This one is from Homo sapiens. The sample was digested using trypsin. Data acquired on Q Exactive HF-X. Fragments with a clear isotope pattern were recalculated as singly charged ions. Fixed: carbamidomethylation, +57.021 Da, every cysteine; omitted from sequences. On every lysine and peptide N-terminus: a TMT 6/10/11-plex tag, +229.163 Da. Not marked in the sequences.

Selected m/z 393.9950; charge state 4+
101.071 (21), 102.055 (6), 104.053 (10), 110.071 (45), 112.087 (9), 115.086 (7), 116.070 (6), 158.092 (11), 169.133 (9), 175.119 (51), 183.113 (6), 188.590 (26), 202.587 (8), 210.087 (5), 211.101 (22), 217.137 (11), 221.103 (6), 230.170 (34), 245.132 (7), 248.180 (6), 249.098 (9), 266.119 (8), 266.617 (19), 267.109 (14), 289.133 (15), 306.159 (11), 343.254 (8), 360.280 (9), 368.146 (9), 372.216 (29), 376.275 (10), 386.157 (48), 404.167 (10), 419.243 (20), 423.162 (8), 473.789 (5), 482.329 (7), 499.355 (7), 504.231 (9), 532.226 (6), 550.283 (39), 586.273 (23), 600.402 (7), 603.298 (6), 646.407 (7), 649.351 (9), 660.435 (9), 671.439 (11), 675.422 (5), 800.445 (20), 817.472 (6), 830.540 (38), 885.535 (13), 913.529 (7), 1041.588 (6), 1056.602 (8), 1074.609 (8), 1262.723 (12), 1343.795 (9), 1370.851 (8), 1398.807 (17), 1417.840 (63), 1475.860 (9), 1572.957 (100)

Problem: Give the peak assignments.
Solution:
175.119,y1
660.435,y3
830.540,y5
1074.609,y7
343.254,b1
499.355,b2
372.216,b4++
800.445,b5
913.529,b6
1041.588,b7
158.092,y1-NH3
1056.602,y7-H2O
482.329,b2-NH3
600.402,a3
885.535,a6
1572.957,prec
101.071,imm Q
102.055,imm E
112.087,imm R-NH3
230.170,cleaved tag

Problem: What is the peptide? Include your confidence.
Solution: LREDGIQKR
Confidence: 0.99
Not ruled out: nothing close

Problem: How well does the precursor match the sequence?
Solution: Theoretical m/z 393.9951; mass error -0.3 ppm.

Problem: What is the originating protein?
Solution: AH receptor-interacting protein (AIP, O00170), residues 8 to 16.

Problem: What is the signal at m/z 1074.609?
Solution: For m/z 1074.609, the assignment is y7: the last 7 residues (EDGIQKR), charge 1+.

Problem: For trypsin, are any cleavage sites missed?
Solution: 2, on the C-terminal side of R2 and K8.